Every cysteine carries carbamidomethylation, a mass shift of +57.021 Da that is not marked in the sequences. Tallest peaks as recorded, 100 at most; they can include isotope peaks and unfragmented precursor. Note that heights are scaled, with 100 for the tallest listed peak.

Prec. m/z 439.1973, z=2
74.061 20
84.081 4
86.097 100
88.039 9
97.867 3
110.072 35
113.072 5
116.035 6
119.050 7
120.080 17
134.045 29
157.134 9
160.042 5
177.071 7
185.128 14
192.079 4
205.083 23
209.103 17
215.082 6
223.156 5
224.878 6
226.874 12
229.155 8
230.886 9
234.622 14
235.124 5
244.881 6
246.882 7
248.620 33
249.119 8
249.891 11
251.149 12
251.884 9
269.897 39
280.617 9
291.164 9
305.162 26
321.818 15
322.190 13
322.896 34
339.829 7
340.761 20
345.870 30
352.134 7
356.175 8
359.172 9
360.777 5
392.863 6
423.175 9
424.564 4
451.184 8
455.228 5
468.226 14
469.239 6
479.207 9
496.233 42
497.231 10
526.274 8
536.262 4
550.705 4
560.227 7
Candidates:
  M[Oxidation]GFAHLAD [98%]
PTMs: oxidation on M1; Theoretical neutral mass: 876.3800 Da; Mass error: +0.1 ppm; Explained intensity: 41%; Bonds covered: 5 of 7; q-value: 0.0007; Protein: Oligopeptide transport ATP-binding protein AmiE (amiE, P0A2U8); Residues: 348-355; Residues the ladder does not order: M1-F3
Labelled peaks:
86.10: Imm-L/I
496.23: b5-CH4SO
110.07: Imm-H
134.05: y1
205.08: y2
120.08: Imm-F
322.19: internal AHL
88.04: Imm-D
423.18: b4
359.17: b4-CH4SO
280.62: b5++
526.27: y5
356.18: internal FAH
352.13: b3
177.07: a2
560.23: b5
116.04: y1-H2O
455.23: y4

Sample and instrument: The sample was prepared from Streptococcus pneumoniae TIGR4. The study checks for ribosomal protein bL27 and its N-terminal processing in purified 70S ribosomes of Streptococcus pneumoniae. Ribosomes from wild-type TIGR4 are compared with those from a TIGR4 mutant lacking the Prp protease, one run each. Sample details: strain: TIGR4; material: purified 70S ribosome; genotype: wild type; extract: in-gel trypsin digest, three gel slices. Peptides were generated by digestion with trypsin. The instrument used was Q Exactive HF.